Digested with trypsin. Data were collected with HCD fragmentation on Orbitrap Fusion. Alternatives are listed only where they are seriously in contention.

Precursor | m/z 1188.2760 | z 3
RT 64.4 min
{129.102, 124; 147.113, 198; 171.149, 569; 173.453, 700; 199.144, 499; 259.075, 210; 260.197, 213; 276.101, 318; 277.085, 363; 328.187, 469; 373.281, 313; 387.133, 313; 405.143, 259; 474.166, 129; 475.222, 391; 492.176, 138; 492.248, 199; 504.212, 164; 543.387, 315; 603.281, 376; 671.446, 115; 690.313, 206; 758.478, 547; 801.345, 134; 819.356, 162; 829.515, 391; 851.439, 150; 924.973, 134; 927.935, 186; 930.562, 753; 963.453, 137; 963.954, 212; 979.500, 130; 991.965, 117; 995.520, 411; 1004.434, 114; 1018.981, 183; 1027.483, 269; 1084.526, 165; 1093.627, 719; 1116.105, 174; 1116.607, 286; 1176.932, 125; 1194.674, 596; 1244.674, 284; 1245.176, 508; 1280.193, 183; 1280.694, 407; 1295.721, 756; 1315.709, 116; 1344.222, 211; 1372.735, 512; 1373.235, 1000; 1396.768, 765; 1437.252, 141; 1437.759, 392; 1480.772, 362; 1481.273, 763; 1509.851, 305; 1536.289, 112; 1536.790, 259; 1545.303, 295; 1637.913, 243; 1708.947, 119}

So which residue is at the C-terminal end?
Lysine, K.

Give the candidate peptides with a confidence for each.
1. VVEM(ox)QSEGGAAGTVHGSLQAGALTTTYTASQGLLLK [confident, 99%]

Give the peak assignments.
y1-H2O+ at 129.10, y1+ at 147.11, a2+ at 171.15, b2+ at 199.14, int. EM(ox)-H2O at 259.08, y2+ at 260.20, int. M(ox)Q at 276.10, int. EM(ox) at 277.09, b3+ at 328.19, y3+ at 373.28, int. EM(ox)Q-H2O at 387.13, int. EM(ox)Q at 405.14, b4+ at 475.22, int. EM(ox)QS at 492.18, int. VEM(ox)Q at 504.21, y5+ at 543.39, b5+ at 603.28, y6+ at 671.45, b6+ at 690.31, y7+ at 758.48, b7-H2O+ at 801.35, b7+ at 819.36, y8+ at 829.52, b19++ at 927.94, y9+ at 930.56, b20++ at 963.45, b20++ iso1 at 963.95, b21++ at 991.97, b10+ at 1004.43, b22++ at 1027.48, y10+ at 1093.63, y22++ at 1116.11, y22++ iso1 at 1116.61, y11+ at 1194.67, y25++ at 1244.67, y25++ iso1 at 1245.18, y26++ at 1280.19, y26++ iso1 at 1280.69, y12+ at 1295.72, y27++ at 1315.71, y28++ at 1344.22, y29++ at 1372.74, y29++ iso1 at 1373.24, y13+ at 1396.77, y30++ at 1437.25, y30++ iso1 at 1437.76, y31++ at 1480.77, y31++ iso1 at 1481.27, y14+ at 1509.85, y32-NH3++ at 1536.29, y32-NH3++ iso1 at 1536.79, y16+ at 1637.91, y17+ at 1708.95